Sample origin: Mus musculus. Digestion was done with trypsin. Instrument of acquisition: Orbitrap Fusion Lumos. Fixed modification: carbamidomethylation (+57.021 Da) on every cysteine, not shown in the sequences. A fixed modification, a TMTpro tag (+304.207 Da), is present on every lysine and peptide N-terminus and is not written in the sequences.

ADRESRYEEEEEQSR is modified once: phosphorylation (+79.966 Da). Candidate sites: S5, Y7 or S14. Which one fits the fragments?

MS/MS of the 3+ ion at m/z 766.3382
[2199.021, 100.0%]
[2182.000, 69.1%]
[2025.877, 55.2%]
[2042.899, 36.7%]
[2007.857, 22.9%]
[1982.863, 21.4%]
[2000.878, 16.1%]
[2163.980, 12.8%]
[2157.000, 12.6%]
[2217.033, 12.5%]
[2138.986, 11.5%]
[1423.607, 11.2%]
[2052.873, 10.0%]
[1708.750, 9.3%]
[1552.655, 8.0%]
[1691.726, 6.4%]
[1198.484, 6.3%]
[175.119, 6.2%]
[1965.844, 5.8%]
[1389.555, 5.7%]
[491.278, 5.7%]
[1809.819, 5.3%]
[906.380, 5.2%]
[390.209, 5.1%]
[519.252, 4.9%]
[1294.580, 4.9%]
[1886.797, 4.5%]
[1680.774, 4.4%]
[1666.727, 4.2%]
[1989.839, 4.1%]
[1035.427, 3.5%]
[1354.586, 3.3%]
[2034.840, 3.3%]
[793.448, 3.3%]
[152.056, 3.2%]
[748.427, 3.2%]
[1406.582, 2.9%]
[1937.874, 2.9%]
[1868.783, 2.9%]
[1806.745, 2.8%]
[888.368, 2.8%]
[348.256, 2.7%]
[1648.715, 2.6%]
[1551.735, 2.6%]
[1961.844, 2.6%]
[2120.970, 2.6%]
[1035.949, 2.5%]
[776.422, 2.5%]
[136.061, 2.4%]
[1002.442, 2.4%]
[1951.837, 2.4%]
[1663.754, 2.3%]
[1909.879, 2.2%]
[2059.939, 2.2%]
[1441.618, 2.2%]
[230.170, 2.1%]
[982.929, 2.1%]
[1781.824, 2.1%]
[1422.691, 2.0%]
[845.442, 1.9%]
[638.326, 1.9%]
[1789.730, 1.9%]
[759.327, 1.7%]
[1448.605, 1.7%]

The signal assigned to y9 at 1198.484 and y10 at 1354.586 is compatible with S5 and not with Y7. y3 at 390.209, y7 at 906.380 and y9 at 1198.484: consistent with S5, not with S14. Site assignment: S5 (ADRES[Phospho]RYEEEEEQSR).

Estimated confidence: very strong, 99%
Peak labels:
1423.607,y11-H3PO4
1708.750,y13-H3PO4
1552.655,y12-H3PO4
1198.484,y9
175.119,y1
491.278,b2
1809.819,b12-H3PO4
906.380,y7
390.209,y3
519.252,y4
1680.774,b11-H3PO4
1035.427,y8
1354.586,y10
748.427,a4
1937.874,b13-H3PO4
888.368,y7-H2O
348.256,a1
1551.735,b10-H3PO4
776.422,b4
1422.691,b9-H3PO4
845.442,b5-H3PO4
759.327,y6-H2O